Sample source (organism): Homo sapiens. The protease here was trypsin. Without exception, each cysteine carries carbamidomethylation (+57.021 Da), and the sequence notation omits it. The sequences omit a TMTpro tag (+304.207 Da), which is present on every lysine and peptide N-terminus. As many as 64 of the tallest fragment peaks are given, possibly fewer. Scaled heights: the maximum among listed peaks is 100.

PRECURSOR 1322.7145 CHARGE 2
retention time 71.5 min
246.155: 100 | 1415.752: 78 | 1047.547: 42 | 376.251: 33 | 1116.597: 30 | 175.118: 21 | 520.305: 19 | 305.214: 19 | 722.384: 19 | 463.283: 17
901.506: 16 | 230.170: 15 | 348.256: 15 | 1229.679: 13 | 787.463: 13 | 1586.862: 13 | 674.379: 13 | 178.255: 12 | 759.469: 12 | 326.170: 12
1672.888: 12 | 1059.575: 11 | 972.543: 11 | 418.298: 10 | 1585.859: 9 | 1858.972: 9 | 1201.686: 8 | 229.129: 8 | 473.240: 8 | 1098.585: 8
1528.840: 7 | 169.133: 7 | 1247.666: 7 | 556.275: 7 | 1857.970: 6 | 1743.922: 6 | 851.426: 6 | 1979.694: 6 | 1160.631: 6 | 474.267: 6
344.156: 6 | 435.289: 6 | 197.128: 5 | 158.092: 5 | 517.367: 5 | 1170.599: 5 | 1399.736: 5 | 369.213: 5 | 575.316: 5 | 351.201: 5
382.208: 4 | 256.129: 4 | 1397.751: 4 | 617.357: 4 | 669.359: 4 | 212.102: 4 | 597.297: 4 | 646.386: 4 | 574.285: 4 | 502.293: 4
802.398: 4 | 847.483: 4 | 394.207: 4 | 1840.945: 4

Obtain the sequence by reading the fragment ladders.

A neutral mass of 2643.414 Da follows from the precursor at m/z 1322.7145 with charge 2+.

Series: y; read from: C-terminus; start: water plus a proton (19.018):
y1 175.118: +156.100 = R
y2 246.155: +71.037 = A
y4 474.267: +228.112 = possibly D + L/I, or E + V, or M + P
y5 575.316: +101.049 = T
y6 722.384: +147.068 = F
y7 851.426: +129.042 = E
y9 1047.547: +196.121 = possibly P + V
y10 1160.631: +113.084 = L/I
y11 1247.666: +87.035 = S
y13 1415.752: +168.086 = possibly A + P
y14 1528.840: +113.088 = L/I
y15 1585.859: +57.019 = G
y16 1672.888: +87.029 = S
y17 1743.922: +71.034 = A
y18 1857.970: +114.048 = N
How far from the last y ion to MH+? 786.45 = unidentified residues

For the b series, read from the N-terminus and start from a proton (1.007):
b1 376.251: +375.244 = A with the terminal +304.21
b2 463.283: +87.032 = S
b3 520.305: +57.022 = G
b4 617.357: +97.052 = P
b5 674.379: +57.022 = G
b6 787.463: +113.084 = L/I
b7 901.506: +114.043 = N
b8 972.543: +71.037 = A
b9 1059.575: +87.032 = S
b10 1116.597: +57.022 = G
b11 1229.679: +113.082 = L/I

Reading, N- to C-terminus: ASGPGLNASGL[168.086]SL[196.121]EFT[228.112]AR (unresolved stretches are given as masses). L = Leu or Ile.

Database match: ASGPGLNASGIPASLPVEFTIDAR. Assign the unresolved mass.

168.086: PA, 168.090 by calculation
196.121: PV, 196.121 by calculation
228.112: ID, 228.111 by calculation
Its calculated mass is 2643.419 Da, and the precursor gives 2643.414.

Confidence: very strong
Annotated peaks:
* 158.09 = y1-NH3
* 169.13 = PV-CO internal
* 175.12 = y1
* 197.13 = PV internal
* 212.10 = GPG internal
* 229.13 = y2-NH3
* 246.16 = y2
* 256.13 = PAS internal
* 305.21 = tag ion
* 326.17 = PVE internal
* 344.16 = y3-NH3
* 348.26 = a1
* 369.21 = IPAS internal
* 376.25 = b1
* 382.21 = PGLN internal
* 435.29 = a2
* 463.28 = b2
* 473.24 = PVEF internal
* 474.27 = y4
* 502.29 = b3-H2O
* 520.31 = b3
* 574.29 = PVEFT internal
* 575.32 = y5
* 617.36 = b4
* 646.39 = a5
* 674.38 = b5
* 722.38 = y6
* 759.47 = a6
* 787.46 = b6
* 851.43 = y7
* 901.51 = b7
* 972.54 = b8
* 1047.55 = y9
* 1059.58 = b9
* 1098.59 = b10-H2O
* 1116.60 = b10
* 1160.63 = y10
* 1201.69 = a11
* 1229.68 = b11
* 1247.67 = y11
* 1415.75 = y13
* 1528.84 = y14
* 1585.86 = y15
* 1586.86 = y15+i
* 1672.89 = y16
* 1743.92 = y17
* 1840.95 = y18-NH3
* 1857.97 = y18
* 1858.97 = y18+i